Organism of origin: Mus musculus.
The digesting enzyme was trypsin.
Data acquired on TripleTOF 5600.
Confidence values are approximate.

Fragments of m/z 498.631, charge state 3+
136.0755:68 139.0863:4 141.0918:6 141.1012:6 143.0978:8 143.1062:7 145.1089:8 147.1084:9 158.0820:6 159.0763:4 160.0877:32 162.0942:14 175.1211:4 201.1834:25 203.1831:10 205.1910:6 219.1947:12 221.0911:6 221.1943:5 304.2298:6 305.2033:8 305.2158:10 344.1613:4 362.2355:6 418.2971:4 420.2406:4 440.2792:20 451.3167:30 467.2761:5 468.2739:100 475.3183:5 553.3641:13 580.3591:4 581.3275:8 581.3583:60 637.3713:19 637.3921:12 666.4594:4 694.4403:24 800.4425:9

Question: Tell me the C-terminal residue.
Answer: K = lysine.

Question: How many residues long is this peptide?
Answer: It contains 7 residues.

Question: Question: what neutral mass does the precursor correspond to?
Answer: 1492.871 Da, which is the difference m/z − 1.00728 multiplied by 3.

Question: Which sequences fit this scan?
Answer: {"[iTRAQ8plex]-YLLYGEK[iTRAQ8plex]": 0.99}

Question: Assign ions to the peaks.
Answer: y1 = 451.32, y2 = 580.36, y4 = 800.44, b1 = 468.27, b2 = 581.36, b3 = 694.44, a1 = 440.28, a2 = 553.36, internal-YG = 221.09, imm Y = 136.08

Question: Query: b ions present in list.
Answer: b1, b2 and b3.

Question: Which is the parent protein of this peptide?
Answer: Small ribosomal subunit protein mS29 (Dap3, Q9ER88), residues 117 to 123.

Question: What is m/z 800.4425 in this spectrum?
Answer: m/z 800.4425, ion y4, the last 4 residues (YGEK), charge 1+.

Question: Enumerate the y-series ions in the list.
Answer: y1, y2 and y4.